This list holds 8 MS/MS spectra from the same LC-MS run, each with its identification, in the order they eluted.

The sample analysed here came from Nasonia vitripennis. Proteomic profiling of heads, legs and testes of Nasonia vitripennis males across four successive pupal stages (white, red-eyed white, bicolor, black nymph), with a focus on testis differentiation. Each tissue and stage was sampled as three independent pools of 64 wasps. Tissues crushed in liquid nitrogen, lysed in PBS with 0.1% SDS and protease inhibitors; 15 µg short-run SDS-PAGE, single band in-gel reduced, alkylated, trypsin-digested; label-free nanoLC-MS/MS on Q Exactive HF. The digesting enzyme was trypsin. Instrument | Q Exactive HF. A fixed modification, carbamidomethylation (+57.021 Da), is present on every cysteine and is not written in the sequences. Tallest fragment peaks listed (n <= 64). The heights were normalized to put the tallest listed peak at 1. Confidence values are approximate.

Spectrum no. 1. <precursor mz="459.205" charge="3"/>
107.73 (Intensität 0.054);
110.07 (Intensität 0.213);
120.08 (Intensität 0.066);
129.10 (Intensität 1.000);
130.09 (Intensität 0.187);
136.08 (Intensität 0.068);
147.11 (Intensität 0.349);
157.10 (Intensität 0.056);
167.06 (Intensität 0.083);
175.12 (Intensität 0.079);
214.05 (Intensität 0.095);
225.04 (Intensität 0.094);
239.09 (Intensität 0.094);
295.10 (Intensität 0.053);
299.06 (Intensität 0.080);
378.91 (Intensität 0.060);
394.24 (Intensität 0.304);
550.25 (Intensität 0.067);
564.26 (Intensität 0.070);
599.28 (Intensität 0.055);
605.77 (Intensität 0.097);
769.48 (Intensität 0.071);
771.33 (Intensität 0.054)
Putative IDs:
* TM(ox)NNKGDGTFM(ox)K [probable, 90%]
PTMs: oxidation on M2 and oxidation on M11
Share of listed intensity explained: 53%
Bond coverage: 4 of 11
Source protein: Fatty acid desaturase domain-containing protein (100114730, A0A7M7T994)
Assigned peaks:
| m/z | ion |
|---|---|
| 147.11 | y1 |
| 599.28 | y5 |
| 771.33 | y7 |
| 564.26 | y10^2 |
| 129.10 | y1-H2O |
| 130.09 | y1-NH3 |
| 120.08 | immonium F |

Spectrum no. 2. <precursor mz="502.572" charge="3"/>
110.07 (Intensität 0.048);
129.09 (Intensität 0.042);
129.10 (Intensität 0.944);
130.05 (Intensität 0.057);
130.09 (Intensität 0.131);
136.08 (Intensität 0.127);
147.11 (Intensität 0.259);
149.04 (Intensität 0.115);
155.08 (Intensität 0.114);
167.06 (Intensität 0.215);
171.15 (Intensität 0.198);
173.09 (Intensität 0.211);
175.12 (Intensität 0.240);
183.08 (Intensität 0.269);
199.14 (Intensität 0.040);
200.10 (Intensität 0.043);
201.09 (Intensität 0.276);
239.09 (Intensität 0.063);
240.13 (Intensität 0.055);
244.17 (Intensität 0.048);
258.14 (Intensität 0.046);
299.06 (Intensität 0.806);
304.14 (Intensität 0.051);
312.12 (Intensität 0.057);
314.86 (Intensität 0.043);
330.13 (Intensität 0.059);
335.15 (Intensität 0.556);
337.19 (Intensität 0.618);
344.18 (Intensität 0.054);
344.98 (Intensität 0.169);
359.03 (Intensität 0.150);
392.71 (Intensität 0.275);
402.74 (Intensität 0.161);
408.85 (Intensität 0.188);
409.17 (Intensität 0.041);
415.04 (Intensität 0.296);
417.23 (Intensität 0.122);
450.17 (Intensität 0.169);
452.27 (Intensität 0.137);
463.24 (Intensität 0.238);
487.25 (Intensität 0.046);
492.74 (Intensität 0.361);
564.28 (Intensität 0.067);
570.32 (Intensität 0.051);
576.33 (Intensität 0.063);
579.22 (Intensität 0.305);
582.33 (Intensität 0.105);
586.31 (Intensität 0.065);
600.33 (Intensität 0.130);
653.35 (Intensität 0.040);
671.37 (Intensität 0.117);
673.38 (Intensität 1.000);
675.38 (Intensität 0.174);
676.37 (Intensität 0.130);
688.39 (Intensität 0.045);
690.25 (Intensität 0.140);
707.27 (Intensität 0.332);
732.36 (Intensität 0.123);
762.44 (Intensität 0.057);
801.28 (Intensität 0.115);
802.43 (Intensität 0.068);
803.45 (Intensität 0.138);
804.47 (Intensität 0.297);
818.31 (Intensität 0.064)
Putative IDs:
* LKAEGTAQQEDCR [confident, 99%]
PTMs: only the fixed ones
Share of listed intensity explained: 19%
Bond coverage: 7 of 12
Source protein: Isoleucine--tRNA ligase, cytoplasmic (100119155, A0A7M7GD49)
Assigned peaks:
| m/z | ion |
|---|---|
| 175.12 | y1 |
| 335.15 | y2 |
| 450.17 | y3 |
| 579.22 | y4 |
| 707.27 | y5 |
| 600.33 | b6 |
| 671.37 | b7 |
| 690.25 | y5-NH3 |
| 818.31 | y6-NH3 |
| 409.17 | y6-H2O^2 |
| 582.33 | b6-H2O |
| 653.35 | b7-H2O |

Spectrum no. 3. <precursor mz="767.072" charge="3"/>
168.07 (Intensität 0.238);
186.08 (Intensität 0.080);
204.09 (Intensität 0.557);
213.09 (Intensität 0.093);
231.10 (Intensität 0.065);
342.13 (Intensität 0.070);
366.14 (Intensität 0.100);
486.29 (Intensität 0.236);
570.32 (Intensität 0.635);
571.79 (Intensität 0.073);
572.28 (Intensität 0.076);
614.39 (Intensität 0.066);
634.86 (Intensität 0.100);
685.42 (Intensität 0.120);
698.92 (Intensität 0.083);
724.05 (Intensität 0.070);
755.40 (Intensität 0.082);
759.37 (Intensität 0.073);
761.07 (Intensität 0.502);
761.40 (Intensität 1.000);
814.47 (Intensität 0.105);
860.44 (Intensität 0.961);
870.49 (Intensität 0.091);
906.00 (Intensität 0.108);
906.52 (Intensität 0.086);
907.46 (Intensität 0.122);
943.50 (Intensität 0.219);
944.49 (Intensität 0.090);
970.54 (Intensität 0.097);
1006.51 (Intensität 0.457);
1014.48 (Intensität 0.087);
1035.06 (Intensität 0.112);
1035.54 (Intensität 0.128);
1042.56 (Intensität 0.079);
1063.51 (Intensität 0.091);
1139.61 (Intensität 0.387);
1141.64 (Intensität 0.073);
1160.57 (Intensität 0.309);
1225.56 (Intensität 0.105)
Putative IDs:
* ETEEASKEKKPVEEAKPLEK [confident, 99%]
PTMs: none
Share of listed intensity explained: 59%
Bond coverage: 12 of 19
Source protein: Uncharacterized protein (A0A7M7IMA8)
Assigned peaks:
| m/z | ion |
|---|---|
| 486.29 | y4 |
| 614.39 | y5 |
| 685.42 | y6 |
| 814.47 | y7 |
| 943.50 | y8 |
| 1042.56 | y9 |
| 1139.61 | y10 |
| 570.32 | y10^2 |
| 870.49 | y15^2 |
| 906.00 | y16^2 |
| 970.54 | y17^2 |
| 1035.06 | y18^2 |
| 724.05 | y19^3 |
| 231.10 | b2 |
| 1160.57 | b10 |
| 907.46 | b16^2 |
| 213.09 | b2-H2O |
| 342.13 | b3-H2O |
| 1014.48 | b9-H2O |
| 571.79 | b10-H2O^2 |
| 572.28 | b10-NH3^2 |
| 761.07 | p-H2O^3 |
| 761.40 | p-NH3^3 |

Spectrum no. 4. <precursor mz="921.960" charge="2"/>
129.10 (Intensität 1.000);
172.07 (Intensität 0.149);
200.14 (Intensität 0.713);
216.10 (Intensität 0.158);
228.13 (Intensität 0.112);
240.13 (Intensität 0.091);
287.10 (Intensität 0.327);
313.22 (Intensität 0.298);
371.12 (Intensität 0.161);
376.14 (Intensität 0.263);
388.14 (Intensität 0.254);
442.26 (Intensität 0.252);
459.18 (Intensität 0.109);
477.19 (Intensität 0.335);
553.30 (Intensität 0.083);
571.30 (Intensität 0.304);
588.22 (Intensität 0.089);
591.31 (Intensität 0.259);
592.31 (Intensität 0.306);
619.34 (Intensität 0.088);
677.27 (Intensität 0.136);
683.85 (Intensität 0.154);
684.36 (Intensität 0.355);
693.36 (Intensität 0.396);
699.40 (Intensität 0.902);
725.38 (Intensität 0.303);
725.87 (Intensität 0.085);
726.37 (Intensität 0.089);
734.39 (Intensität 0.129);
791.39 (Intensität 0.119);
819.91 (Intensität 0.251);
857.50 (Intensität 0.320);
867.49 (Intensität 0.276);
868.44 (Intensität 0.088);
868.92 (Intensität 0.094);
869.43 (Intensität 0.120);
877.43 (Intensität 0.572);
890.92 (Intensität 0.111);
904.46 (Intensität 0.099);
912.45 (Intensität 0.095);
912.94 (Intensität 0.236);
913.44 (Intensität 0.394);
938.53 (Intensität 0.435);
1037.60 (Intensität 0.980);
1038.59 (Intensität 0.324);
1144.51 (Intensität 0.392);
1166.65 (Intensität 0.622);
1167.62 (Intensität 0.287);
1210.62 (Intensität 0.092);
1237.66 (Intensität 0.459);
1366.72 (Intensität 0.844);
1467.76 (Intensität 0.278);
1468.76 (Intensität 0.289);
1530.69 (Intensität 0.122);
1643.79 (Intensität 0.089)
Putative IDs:
* AKIEEKPAAVEAETNGDA [confident, 99%]
PTMs: none
Share of listed intensity explained: 74%
Bond coverage: 14 of 17
Source protein: Uncharacterized protein (100116369, A0A7M7LLB1)
Assigned peaks:
| m/z | ion |
|---|---|
| 376.14 | y4 |
| 477.19 | y5 |
| 677.27 | y7 |
| 1144.51 | y12 |
| 1530.69 | y15 |
| 1643.79 | y16 |
| 200.14 | b2 |
| 313.22 | b3 |
| 442.26 | b4 |
| 571.30 | b5 |
| 699.40 | b6 |
| 867.49 | b8 |
| 938.53 | b9 |
| 1037.60 | b10 |
| 1166.65 | b11 |
| 1237.66 | b12 |
| 619.34 | b12^2 |
| 1366.72 | b13 |
| 683.85 | b13^2 |
| 1467.76 | b14 |
| 734.39 | b14^2 |
| 819.91 | b16^2 |
| 877.43 | b17^2 |
| 459.18 | y5-H2O |
| 588.22 | y6-H2O |
| 553.30 | b5-H2O |
| 725.38 | b14-H2O^2 |
| 725.87 | b14-NH3^2 |
| 868.44 | b17-H2O^2 |
| 868.92 | b17-NH3^2 |
| 912.94 | p-H2O^2 |
| 913.44 | p-NH3^2 |
| 172.07 | int. NG |
| 216.10 | int. TN |
| 240.13 | int. PAA |
| 287.10 | int. NGD |
| 388.14 | int. TNGD |
| 726.37 | b14-NH3^2 iso1 |
| 1468.76 | b14 iso1 |

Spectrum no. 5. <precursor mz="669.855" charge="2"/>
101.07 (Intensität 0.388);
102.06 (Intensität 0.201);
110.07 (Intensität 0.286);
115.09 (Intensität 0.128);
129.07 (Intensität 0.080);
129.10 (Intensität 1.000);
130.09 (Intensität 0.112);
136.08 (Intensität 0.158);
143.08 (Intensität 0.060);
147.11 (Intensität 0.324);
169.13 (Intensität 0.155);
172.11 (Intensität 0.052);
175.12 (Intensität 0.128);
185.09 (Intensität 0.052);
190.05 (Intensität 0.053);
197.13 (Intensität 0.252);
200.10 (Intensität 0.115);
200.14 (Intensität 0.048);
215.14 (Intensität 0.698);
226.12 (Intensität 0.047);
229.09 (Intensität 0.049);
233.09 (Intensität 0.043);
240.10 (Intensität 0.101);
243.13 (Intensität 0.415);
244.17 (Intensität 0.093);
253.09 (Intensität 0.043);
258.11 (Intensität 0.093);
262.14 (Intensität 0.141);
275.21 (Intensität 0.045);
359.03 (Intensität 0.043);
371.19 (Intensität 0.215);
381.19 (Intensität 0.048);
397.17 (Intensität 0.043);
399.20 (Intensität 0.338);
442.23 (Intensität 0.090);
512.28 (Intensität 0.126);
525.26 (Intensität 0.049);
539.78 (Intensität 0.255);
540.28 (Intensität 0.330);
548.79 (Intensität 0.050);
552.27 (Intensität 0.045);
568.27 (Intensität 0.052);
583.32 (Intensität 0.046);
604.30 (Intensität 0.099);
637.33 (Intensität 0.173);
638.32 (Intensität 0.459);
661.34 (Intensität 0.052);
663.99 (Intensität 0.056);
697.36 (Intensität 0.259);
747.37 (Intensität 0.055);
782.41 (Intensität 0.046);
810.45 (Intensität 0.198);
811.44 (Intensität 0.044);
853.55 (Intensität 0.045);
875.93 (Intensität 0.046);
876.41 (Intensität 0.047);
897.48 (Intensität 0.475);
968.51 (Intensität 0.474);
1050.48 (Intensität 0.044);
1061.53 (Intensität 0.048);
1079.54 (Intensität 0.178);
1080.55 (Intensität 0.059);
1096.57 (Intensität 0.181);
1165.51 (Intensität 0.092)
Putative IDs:
* LEQASLNAIHDK [confident, 99%]
PTMs: none
Share of listed intensity explained: 72%
Bond coverage: 10 of 11
Source protein: Phospholipase A-2-activating protein (100122476, A0A7M7G7F3)
Assigned peaks:
| m/z | ion |
|---|---|
| 147.11 | y1 |
| 262.14 | y2 |
| 399.20 | y3 |
| 512.28 | y4 |
| 583.32 | y5 |
| 697.36 | y6 |
| 810.45 | y7 |
| 897.48 | y8 |
| 968.51 | y9 |
| 1096.57 | y10 |
| 548.79 | y10^2 |
| 243.13 | b2 |
| 371.19 | b3 |
| 442.23 | b4 |
| 129.10 | y1-H2O |
| 130.09 | y1-NH3 |
| 381.19 | y3-H2O |
| 1079.54 | y10-NH3 |
| 539.78 | y10-H2O^2 |
| 540.28 | y10-NH3^2 |
| 604.30 | y11-H2O^2 |
| 215.14 | a2 |
| 661.34 | p-NH3^2 |
| 172.11 | int. QA-CO |
| 200.10 | int. QA |
| 240.10 | int. EQ-H2O |
| 253.09 | int. HD |
| 258.11 | int. EQ |
| 101.07 | immonium Q |
| 102.06 | immonium E |
| 110.07 | immonium H |

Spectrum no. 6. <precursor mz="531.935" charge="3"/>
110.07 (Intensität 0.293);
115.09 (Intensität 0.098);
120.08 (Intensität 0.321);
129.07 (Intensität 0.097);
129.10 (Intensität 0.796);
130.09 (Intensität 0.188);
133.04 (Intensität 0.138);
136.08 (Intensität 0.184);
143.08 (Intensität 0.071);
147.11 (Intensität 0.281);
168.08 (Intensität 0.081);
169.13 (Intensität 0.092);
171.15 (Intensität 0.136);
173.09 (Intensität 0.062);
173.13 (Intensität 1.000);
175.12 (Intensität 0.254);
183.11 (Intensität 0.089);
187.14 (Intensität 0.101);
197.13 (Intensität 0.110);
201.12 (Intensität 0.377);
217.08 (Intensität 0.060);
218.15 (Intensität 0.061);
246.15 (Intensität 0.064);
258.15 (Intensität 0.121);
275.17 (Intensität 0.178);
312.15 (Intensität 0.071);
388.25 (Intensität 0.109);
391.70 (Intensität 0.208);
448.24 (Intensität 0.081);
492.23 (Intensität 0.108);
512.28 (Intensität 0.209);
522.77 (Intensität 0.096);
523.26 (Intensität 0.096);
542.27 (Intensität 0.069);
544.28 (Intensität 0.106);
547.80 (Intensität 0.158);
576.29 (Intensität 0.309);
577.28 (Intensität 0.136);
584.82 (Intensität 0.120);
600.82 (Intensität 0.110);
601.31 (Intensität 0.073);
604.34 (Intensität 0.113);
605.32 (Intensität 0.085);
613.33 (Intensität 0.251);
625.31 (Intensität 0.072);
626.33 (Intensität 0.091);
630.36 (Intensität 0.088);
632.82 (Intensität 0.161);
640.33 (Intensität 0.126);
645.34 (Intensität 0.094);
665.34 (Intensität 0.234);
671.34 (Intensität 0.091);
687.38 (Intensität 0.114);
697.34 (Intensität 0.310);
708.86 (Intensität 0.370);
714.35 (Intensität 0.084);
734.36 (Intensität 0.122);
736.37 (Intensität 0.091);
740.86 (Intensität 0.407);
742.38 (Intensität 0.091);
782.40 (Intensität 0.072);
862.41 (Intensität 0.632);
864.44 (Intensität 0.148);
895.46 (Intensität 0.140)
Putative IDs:
* LSELSTNERLEM(ox)R [probable, 90%]
PTMs: oxidation on M12
Share of listed intensity explained: 32%
Bond coverage: 4 of 12
Source protein: SAP domain-containing protein (100114158, A0A7M7G652)
Assigned peaks:
| m/z | ion |
|---|---|
| 175.12 | y1 |
| 632.82 | y10^2 |
| 697.34 | y11^2 |
| 740.86 | y12^2 |
| 201.12 | b2 |
| 600.82 | y10-CH4SO^2 |
| 665.34 | y11-CH4SO^2 |
| 708.86 | y12-CH4SO^2 |
| 183.11 | b2-H2O |
| 312.15 | b3-H2O |
| 512.28 | b5-H2O |
| 173.13 | a2 |

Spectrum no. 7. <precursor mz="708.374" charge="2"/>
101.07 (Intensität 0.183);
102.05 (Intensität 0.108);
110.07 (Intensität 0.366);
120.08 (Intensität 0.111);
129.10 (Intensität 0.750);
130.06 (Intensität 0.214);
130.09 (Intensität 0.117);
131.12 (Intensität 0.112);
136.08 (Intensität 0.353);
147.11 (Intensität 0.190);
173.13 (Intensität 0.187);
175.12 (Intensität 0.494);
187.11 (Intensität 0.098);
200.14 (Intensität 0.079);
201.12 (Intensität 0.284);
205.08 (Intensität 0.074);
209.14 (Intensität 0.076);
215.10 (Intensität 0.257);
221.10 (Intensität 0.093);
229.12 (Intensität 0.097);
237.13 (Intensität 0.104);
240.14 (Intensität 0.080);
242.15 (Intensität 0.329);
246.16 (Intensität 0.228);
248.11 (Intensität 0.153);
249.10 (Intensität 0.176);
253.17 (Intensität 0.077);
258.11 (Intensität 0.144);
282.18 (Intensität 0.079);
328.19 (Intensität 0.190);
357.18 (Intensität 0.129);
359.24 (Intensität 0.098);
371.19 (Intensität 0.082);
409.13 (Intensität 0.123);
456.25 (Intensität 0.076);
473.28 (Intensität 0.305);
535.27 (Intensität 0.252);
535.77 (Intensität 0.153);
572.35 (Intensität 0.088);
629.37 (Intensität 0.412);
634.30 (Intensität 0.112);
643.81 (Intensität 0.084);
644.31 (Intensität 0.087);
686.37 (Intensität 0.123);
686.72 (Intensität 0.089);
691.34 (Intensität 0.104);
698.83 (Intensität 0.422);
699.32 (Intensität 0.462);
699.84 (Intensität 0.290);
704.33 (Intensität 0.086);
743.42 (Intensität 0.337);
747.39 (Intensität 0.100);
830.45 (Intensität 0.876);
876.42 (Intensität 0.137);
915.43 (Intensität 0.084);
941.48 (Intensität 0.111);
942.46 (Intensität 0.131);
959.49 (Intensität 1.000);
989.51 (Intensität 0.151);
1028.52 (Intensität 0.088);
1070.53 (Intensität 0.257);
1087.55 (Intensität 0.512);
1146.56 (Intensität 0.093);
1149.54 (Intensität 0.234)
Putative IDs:
* LRDCELGAIVNR [probable, 90%]
PTMs: only the fixed ones
Share of listed intensity explained: 11%
Bond coverage: 6 of 11
Assigned peaks:
| m/z | ion |
|---|---|
| 175.12 | y1 |
| 572.35 | y5 |
| 629.37 | y6 |
| 1146.56 | y10 |
| 915.43 | b8 |
| 1028.52 | b9 |
| 253.17 | b2-NH3 |
| 102.05 | immonium E |
Probable co-eluting peptide: VDIQESNGVNIAR (2+), giving b2 215.10, y2 246.16, b3 328.19, y3 359.24, b4 456.25, y4 473.28, y7 743.42, y8 830.45, y9 959.49, y10 1087.55

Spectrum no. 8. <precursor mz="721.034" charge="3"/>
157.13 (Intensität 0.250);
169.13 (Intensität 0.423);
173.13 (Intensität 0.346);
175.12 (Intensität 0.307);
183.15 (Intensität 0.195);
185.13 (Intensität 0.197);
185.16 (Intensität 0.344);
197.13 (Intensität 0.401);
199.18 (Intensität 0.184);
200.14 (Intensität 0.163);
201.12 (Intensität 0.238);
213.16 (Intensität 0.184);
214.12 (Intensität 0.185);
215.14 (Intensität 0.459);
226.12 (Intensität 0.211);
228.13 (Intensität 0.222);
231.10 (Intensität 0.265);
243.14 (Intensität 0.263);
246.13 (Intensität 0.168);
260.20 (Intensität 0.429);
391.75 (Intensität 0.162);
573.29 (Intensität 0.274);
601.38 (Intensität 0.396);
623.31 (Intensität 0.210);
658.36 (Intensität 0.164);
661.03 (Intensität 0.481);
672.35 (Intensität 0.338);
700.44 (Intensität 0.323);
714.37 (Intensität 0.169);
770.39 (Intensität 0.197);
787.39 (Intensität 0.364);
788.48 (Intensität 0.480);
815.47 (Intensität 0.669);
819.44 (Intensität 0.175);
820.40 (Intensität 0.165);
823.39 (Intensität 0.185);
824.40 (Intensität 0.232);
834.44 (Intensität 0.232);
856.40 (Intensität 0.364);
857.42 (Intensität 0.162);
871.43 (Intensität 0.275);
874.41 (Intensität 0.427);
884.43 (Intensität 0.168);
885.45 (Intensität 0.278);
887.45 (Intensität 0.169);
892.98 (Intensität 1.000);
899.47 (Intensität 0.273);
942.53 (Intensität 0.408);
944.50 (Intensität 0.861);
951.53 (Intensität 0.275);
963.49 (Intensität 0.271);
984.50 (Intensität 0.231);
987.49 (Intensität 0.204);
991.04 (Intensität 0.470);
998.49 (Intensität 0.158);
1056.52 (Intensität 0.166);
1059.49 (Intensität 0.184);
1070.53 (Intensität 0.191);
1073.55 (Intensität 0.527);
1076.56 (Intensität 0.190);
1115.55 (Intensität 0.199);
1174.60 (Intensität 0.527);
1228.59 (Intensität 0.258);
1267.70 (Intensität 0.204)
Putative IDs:
* DSKEIVDSLTEEDVNNILK [confident, 99%]
PTMs: none
Share of listed intensity explained: 32%
Bond coverage: 11 of 18
Source protein: DNA replication licensing factor MCM2 (A0A7M7LQN2)
Assigned peaks:
| m/z | ion |
|---|---|
| 260.20 | y2 |
| 601.38 | y5 |
| 700.44 | y6 |
| 815.47 | y7 |
| 944.50 | y8 |
| 1073.55 | y9 |
| 1174.60 | y10 |
| 573.29 | b5 |
| 672.35 | b6 |
| 787.39 | b7 |
| 874.41 | b8 |
| 987.49 | b9 |
| 1056.52 | y9-NH3 |
| 856.40 | b8-H2O |
| 1070.53 | b10-H2O |